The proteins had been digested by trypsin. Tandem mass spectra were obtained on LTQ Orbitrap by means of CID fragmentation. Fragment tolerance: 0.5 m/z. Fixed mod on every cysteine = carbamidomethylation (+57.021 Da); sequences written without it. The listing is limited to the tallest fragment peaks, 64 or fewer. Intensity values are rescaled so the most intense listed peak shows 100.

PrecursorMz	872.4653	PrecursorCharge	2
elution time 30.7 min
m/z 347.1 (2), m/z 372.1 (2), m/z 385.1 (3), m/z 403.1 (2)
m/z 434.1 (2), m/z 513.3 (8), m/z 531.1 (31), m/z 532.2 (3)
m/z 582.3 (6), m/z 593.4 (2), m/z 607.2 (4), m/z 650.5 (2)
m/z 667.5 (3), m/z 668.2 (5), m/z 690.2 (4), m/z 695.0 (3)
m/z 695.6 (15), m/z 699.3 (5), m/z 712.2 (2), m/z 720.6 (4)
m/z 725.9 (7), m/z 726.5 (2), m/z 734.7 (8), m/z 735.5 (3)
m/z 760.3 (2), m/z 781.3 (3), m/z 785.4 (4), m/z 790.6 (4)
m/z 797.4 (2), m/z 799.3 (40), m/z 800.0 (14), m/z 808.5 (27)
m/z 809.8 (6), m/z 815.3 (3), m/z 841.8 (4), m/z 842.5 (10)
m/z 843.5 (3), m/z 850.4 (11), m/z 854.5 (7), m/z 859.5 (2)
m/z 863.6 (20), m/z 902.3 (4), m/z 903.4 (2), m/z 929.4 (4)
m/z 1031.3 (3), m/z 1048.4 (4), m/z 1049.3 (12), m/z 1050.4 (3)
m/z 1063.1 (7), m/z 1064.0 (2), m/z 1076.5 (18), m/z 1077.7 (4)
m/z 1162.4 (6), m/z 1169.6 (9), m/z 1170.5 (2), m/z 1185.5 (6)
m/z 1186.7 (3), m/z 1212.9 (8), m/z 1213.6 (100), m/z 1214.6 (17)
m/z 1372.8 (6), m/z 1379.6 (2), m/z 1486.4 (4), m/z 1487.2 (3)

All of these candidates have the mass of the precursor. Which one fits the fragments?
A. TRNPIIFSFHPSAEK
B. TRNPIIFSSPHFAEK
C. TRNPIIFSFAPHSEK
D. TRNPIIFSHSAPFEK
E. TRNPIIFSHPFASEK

A = TRNPIIFSFHPSAEK.

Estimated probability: 0.99
Identified fragments: y3 347.1, b3 372.1, y4 434.1, y5-H2O 513.3, y5 531.1, y5 isotope 532.2, b5 582.3, y6 668.2, b6 695.6, y7-H2O 797.4, b14^2 799.3, y7 815.3, b7 842.5, b7 isotope 843.5, precursor-H2O^2 863.6, y8 902.3, y8 isotope 903.4, b8 929.4, y9-H2O 1031.3, y9 1049.3, y9 isotope 1050.4, b9 1076.5, b9 isotope 1077.7, y10 1162.4, b10 1213.6, b10 isotope 1214.6, y12 1372.8, b12-H2O 1379.6